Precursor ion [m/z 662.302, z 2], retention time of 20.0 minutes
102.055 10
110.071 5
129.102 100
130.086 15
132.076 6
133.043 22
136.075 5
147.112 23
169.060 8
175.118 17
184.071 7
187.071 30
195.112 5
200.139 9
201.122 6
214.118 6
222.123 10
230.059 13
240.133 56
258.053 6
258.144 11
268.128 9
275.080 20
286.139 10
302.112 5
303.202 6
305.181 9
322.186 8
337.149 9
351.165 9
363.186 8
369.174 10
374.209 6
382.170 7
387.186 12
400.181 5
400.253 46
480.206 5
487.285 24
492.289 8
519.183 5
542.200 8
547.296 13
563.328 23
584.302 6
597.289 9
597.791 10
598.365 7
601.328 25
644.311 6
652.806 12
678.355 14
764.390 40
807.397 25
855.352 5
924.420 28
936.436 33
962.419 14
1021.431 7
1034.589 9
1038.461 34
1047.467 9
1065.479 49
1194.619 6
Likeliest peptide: EGVNC(+57.02)YNSPGVK (confidence 0.99)
Protein match: Large ribosomal subunit protein uL6 (LOC116300284, A0A6P8IC26); Residues whose order the peaks leave open: E1-G2, G10-V11
Peaks accounted for: 102.055 -> a_1; 129.102 -> y_1-H2O; 130.086 -> y_1-NH3; 133.043 -> C(cam) immonium; 136.075 -> Y immonium; 147.112 -> y_1; 169.060 -> b_2-H2O; 187.071 -> b_2; 258.144 -> a_3; 268.128 -> b_3-H2O; 286.139 -> b_3; 303.202 -> y_3; 382.170 -> b_4-H2O; 400.181 -> b_4; 400.253 -> y_4; 487.285 -> y_5; 542.200 -> b_5-H2O; 584.302 -> y_6-NH3; 601.328 -> y_6; 764.390 -> y_7; 924.420 -> y_8; 1021.431 -> y_9-NH3; 1038.461 -> y_9

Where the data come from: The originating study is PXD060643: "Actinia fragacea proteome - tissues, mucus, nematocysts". The sample was prepared from Actinia fragacea. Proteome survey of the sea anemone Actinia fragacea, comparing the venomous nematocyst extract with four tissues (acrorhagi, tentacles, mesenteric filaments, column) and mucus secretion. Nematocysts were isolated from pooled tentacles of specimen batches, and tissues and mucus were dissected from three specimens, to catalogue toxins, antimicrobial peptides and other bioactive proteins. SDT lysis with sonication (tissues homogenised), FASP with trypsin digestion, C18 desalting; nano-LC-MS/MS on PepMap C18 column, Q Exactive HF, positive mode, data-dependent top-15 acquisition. Protein cleavage by trypsin. The data come from Q Exactive HF.